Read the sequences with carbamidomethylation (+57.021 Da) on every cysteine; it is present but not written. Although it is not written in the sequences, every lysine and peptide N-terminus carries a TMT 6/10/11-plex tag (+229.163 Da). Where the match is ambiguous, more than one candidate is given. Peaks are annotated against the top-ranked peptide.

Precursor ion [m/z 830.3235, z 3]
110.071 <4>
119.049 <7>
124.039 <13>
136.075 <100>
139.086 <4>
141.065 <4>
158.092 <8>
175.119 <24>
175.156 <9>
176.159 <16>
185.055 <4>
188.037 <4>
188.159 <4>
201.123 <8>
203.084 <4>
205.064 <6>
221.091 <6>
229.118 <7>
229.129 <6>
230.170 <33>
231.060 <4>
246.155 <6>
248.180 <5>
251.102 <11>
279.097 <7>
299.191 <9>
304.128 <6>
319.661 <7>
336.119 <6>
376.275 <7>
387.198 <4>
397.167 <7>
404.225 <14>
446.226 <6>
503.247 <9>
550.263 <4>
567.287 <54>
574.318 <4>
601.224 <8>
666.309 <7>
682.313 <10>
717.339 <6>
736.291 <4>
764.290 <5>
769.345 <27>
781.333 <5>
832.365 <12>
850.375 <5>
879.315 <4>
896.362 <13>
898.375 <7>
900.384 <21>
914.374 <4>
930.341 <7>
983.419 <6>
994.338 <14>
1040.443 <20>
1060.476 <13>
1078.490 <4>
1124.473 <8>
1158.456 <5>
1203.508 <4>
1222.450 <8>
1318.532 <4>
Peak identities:
175.119	y1
246.155	y2
404.225	y4
567.287	y5
682.313	y6
769.345	y7
900.384	y8
397.167	b1
601.224	b3
764.290	b4
879.315	b5
994.338	b6
1222.450	b8
158.092	y1-NH3
229.129	y2-NH3
387.198	y4-NH3
550.263	y5-NH3
983.419	y9-CH4SO
1040.443	y10-CH4SO
1203.508	y11-CH4SO
1318.532	y12-CH4SO
446.226	b2-H3PO4
503.247	b3-H3PO4
666.309	b4-H3PO4
781.333	b5-H3PO4
896.362	b6-H3PO4
930.341	b6-CH4SO
1124.473	b8-H3PO4
1158.456	b8-CH4SO
736.291	a4
201.123	int. DL-CO
205.064	int. M(+15.99)G
221.091	int. GY
229.118	int. DL
231.060	int. DD
251.102	int. YD-CO
279.097	int. YD
336.119	int. GYD
136.075	Y immonium
230.170	cleaved tag
Matches:
  S(+79.97)M(+15.99)GYDDLDYGM(+15.99)MSDYGTAR [95%]
Calculated monoisotopic mass: 2487.9473 Da
Error: +0.6 ppm
Intensity explained: 76%
Bond coverage: 13 of 18
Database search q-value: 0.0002
Protein match: Catenin delta-1 (CTNND1, O60716)
Species: Homo sapiens

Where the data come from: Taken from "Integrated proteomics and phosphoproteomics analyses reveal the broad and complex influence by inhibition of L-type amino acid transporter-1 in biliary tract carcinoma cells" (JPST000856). Sample organism: Homo sapiens. Recorded for this sample: strain: KKU-213; material: biliary tract cancer cells; extract: IMAC phosphopeptide enrichment. Peptides were produced with trypsin as the protease. Data acquired on Q Exactive.